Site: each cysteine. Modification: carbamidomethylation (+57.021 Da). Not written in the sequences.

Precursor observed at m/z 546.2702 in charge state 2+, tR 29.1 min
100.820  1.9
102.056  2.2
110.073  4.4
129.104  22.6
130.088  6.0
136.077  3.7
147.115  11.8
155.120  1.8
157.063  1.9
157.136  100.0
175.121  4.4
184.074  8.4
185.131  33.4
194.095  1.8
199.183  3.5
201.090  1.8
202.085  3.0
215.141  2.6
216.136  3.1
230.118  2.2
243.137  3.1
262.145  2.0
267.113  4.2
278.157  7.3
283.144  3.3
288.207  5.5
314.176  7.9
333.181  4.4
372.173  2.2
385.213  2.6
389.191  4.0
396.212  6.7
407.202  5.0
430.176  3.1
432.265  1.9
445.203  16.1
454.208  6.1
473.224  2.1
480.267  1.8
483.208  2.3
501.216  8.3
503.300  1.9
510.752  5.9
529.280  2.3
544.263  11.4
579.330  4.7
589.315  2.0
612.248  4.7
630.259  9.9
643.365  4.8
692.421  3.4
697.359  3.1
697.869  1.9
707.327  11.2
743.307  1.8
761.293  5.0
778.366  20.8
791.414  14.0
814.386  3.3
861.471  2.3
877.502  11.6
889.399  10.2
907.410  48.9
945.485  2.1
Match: AIEAYHEMK
Confidence: near certain
Modified residues: none
Molecular formula: C48H74N12O15S
Calculated mass: 1090.5117 Da
Mass error: +12.9 ppm
Share of listed intensity explained: 73%
Species: Carnobacterium maltaromaticum
Observed mass: 1090.526 Da
Order not shown by the fragments: none
Explained peaks: 102.056 (E immonium); 110.073 (H immonium); 129.104 (y1-H2O); 130.088 (y1-NH3); 136.077 (Y immonium); 147.115 (y1); 157.136 (a2); 185.131 (b2); 201.090 (int(EA)); 215.141 (int(IE-CO)); 243.137 (int(IE)); 267.113 (int(HE)); 278.157 (y2); 314.176 (b3); 372.173 (int(AYH)); 385.213 (b4); 389.191 (y3-H2O); 407.202 (y3); 430.176 (int(YHE)); 445.203 (y7-H2O^2); 454.208 (y7^2); 501.216 (int(EAYH)); 510.752 (y8^2); 544.263 (y4); 707.327 (y5); 778.366 (y6); 814.386 (b7); 889.399 (y7-H2O); 907.410 (y7)

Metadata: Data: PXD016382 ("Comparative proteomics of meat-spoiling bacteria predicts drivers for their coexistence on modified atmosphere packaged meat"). Sample conditions: material: bacterial cells; medium: meat simulation medium; time: exponential growth phase. The peptides come from proteins digested with trypsin. The instrument was Q Exactive HF-X, and the fragmentation method was HCD.